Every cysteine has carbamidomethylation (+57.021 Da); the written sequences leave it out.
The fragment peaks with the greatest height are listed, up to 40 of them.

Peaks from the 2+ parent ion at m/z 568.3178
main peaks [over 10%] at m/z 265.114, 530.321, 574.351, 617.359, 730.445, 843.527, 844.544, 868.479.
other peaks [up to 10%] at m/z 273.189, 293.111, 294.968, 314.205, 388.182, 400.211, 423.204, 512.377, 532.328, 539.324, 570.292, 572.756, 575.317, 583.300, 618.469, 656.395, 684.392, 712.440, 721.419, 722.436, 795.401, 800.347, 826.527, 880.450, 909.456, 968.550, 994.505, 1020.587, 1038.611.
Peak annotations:
ion	m/z
a2	265.114
b2	293.111
int. LIS	314.205
b3-H2O	388.182
y3-NH3	400.211
y4	530.321
y5	617.359
y6-H2O	712.440
y6	730.445
y7	843.527
Top hit: EYLISLLER (near certain)
Calculated mass: 1134.6285 Da
Error: -6.5 ppm
Explained intensity: 64%
Bond coverage: 4 of 8
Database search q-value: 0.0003
Protein match: EF-hand calcium-binding domain-containing protein 10 (Efcab10, Q9D581)
Neutral mass: 1134.621 Da
Order taken from the database: E1-Y2, L6-R9

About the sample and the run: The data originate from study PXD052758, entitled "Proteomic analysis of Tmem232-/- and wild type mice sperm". Sample organism: Mus musculus. Recorded for this sample: material: sperm from caudal epididymis; time: 8 weeks old; multiplexed genotypes: Tmem232 knockout and wild type. Digestion of the proteins employed trypsin. Measured on timsTOF Pro. Note that fragments of known charge are reported as if singly charged.